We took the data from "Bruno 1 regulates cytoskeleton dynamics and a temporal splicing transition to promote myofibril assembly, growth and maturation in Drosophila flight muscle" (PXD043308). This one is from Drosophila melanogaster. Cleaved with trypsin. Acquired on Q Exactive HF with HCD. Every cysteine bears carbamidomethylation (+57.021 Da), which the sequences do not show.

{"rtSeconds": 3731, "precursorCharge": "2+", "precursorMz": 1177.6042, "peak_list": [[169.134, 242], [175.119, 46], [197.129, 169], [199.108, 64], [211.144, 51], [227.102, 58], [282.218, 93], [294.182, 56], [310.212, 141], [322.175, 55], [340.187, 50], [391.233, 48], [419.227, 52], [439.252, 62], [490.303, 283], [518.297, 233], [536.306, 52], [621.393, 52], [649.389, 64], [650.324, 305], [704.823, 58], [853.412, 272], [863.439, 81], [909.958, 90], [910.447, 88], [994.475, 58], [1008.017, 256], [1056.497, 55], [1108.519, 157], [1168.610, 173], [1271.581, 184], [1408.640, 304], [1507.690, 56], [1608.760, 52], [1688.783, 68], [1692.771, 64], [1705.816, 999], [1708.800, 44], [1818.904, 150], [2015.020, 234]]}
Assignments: y1 +R 175.119 | y5 650.324 | y8 +GGV 863.439 | y9 +M 994.475 | y10 +N 1108.519 | y11 +Y 1271.581 | y12 +H 1408.640 | y12++ 704.823 | y13 +V 1507.690 | y14 +T 1608.760 | y15 +P 1705.816 | y15++ 853.412 | y16 +L 1818.904 | y16++ 909.958 | y18 +PV 2015.020 | y18++ 1008.017 | b2 +EP 227.102 | b3 +I 340.187 | b5 +PV 536.306 | b6 +L 649.389 | y15-NH3 1688.783 | b3-H2O 322.175 | b4-H2O 419.227 | b5-H2O 518.297 | a2 199.108 | a6 621.393 | parent-H2O++ 1168.610 | int. PV-CO 169.134 | int. PV 197.129 | int. PI 211.144 | int. IPV 310.212
Sequences that fit:
* EPIPVLPTVHYNMGGVPTNYR - secure, 99%
PTMs: none
Chemical formula: C107H164N28O30S
Calculated mass: 2353.1889 Da
Precursor mass error: +2.1 ppm
Intensity explained: 86%